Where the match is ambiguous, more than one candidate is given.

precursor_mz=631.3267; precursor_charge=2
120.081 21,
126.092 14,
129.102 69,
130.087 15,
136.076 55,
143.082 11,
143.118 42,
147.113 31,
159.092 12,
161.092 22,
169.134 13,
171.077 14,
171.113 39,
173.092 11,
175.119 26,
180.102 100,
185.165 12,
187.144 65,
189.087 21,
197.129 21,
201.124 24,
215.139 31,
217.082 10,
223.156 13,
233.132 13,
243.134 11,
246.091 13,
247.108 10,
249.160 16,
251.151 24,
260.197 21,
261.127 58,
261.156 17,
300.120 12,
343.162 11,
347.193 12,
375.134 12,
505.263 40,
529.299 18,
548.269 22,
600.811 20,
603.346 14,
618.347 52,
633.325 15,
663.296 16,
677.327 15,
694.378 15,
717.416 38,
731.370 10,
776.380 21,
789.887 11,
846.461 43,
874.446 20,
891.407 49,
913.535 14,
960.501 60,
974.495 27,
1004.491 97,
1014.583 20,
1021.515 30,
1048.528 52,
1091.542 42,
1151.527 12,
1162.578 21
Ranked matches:
#1 VAMNEVLGTAEK (99%)
Chemical formula: C53H92N14O19S
Calculated mass: 1260.6384 Da
Precursor mass error: +0.4 ppm
Matched intensity: 31%
Backbone bonds with an ion: 9 of 11
Neutral mass: 1260.639 Da
Order taken from the database: G8-T9, A10-E11
Annotated peaks:
* 129.102 = y1-H2O
* 130.087 = y1-NH3
* 143.118 = a2
* 147.113 = y1
* 171.113 = b2
* 343.162 = int(NEV)
* 347.193 = y3
* 375.134 = int(MNE)
* 505.263 = y5
* 618.347 = y6
* 717.416 = y7
* 846.461 = y8
* 960.501 = y9
* 1091.542 = y10
* 1162.578 = y11

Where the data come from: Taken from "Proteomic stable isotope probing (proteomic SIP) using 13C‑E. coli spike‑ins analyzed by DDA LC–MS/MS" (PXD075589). The proteins were cleaved with trypsin. Precursors were fragmented using HCD; instrument: Orbitrap Fusion.